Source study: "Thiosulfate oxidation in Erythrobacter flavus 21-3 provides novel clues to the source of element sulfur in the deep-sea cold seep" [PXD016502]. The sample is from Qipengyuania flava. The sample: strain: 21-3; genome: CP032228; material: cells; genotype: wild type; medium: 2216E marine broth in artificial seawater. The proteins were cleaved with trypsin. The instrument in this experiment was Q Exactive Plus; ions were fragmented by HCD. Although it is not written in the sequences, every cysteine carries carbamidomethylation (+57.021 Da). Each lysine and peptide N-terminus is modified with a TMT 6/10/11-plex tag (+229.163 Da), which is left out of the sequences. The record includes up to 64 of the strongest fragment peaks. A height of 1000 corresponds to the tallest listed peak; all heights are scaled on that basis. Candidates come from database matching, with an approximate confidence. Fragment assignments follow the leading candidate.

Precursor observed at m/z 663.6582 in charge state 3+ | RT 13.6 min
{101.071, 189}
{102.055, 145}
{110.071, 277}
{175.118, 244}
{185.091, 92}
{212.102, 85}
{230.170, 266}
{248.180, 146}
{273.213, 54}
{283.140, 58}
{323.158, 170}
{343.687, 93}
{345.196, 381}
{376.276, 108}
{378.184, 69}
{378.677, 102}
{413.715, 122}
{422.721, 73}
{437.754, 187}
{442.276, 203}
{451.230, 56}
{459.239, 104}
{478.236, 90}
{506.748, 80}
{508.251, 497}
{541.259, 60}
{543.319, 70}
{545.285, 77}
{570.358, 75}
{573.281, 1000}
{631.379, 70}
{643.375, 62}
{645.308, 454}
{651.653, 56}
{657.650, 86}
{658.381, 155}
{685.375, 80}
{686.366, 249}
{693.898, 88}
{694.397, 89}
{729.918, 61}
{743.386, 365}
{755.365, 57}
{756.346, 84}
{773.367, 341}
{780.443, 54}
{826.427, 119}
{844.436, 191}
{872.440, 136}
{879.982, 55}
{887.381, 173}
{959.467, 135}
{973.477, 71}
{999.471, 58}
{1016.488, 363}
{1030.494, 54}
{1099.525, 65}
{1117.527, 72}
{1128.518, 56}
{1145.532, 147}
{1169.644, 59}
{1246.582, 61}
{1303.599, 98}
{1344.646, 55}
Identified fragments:
imm Q: 101.071
imm E: 102.055
imm H: 110.071
y1+: 175.118
whole tag: 230.170
y5++: 323.158
b1+: 345.196
y6-H2O++: 378.184
y6-NH3++: 378.677
y3+: 451.230
b3+: 459.239
y4+: 508.251
a4+: 545.285
b4+: 573.281
y5+: 645.308
parent-H2O+++: 657.650
b5+: 686.366
b6+: 743.386
y6-NH3+: 756.346
y6+: 773.367
b7-H2O+: 826.427
b7+: 844.436
y7+: 872.440
y8+: 959.467
b8+: 973.477
y9-NH3+: 999.471
y9+: 1016.488
b9+: 1030.494
b10-H2O+: 1099.525
b10+: 1117.527
y10+: 1145.532
y11+: 1246.582
y12+: 1303.599
b12+: 1344.646
Match: N(+0.98)GGNLGTEGSVQHGFER (0.99)
PTMs: deamidation on N1; Calculated mass: 1987.9551 Da; Share of listed intensity explained: 71%; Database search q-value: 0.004; Species: Qipengyuania flava